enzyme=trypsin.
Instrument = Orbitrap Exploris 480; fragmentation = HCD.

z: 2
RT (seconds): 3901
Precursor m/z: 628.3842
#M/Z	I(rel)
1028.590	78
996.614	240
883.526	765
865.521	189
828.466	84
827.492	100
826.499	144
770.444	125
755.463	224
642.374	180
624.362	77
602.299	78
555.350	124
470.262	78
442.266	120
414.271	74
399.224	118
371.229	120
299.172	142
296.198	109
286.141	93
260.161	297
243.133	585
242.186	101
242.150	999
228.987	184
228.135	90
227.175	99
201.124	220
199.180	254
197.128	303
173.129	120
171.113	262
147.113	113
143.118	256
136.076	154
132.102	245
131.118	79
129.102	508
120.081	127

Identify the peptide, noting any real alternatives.
IKELASLAGLQI
P(correct): 0.99

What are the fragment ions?
132.102 y1
143.118 internal-GL-CO
171.113 internal-GL
173.129 internal-SL-CO
201.124 internal-SL
242.150 y2-H2O
242.186 b2
243.133 y2-NH3
260.161 y2
299.172 internal-GLQ
371.229 b3
442.266 b9^2
555.350 b5
642.374 b6
755.463 b7
826.499 b8
865.521 b9-H2O
883.526 b9
996.614 b10